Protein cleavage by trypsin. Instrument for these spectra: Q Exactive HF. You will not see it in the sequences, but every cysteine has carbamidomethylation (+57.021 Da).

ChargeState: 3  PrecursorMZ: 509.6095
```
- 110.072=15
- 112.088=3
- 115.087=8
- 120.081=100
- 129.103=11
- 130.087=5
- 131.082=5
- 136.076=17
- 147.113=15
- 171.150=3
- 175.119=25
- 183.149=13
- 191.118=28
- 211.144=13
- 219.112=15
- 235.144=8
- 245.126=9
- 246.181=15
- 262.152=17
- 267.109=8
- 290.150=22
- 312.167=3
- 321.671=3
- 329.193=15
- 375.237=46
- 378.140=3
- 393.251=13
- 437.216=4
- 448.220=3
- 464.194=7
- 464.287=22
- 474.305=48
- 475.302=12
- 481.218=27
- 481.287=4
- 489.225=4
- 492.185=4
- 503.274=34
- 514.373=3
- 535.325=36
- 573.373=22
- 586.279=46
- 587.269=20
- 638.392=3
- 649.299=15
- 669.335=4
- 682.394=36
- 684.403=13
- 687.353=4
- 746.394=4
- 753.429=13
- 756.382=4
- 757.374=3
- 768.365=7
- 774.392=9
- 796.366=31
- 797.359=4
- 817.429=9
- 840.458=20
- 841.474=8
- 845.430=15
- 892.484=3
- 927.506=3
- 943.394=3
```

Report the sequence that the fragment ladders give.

In neutral form, the 3+ precursor at m/z 509.6095 has a mass of 1525.807 Da.

The y series goes from the C-terminus, and its starting value is water plus a proton (19.018):
y1 147.113: +128.095 = K
y2 246.181: +99.068 = V
y3 393.251: +147.070 = F
y4 464.287: +71.036 = A
y5 535.325: +71.038 = A
y6 682.394: +147.069 = F
y7 753.429: +71.035 = A
y8 840.458: +87.029 = S
y9 927.506: +87.048 = S
End of the y ladder to MH+: 599.31 = unidentified residues

b series from the N-terminal end, starting value H+ (1.007):
b2 219.112: +218.105 = a gap (could be A + F, in either order)
b4 503.274: +284.162 = a gap (could be Q + R, in either order)
b6 687.353: +184.079 = a gap (could be P + S, in either order)
b7 774.392: +87.039 = S
b8 845.430: +71.038 = A

Between the cleavages of b 503.274 and y 927.506, by the precursor mass: 97.04 = P

Sequence with mass gaps: [218.105][284.162]PSSAFAAFVK.

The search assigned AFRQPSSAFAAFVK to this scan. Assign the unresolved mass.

The gap of 218.105 is AF, calculated 218.106.
The gap of 284.162 is RQ, calculated 284.160.
Whole peptide: calculated 1525.804 Da, measured 1525.807.

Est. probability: 99%
Ions assigned: imm R-17 = 112.088 | imm F = 120.081 | y1-18 = 129.103 | y1-17 = 130.087 | y1 = 147.113 | a2 = 191.118 | b2 = 219.112 | y2 = 246.181 | int AFA = 290.150 | y3-18 = 375.237 | y3 = 393.251 | int FAAF = 437.216 | y4 = 464.287 | b4 = 503.274 | y5 = 535.325 | y6 = 682.394 | b6 = 687.353 | a7 = 746.394 | y7 = 753.429 | b7-18 = 756.382 | b7-17 = 757.374 | b7 = 774.392 | a8 = 817.429 | y8 = 840.458 | b8 = 845.430 | y9 = 927.506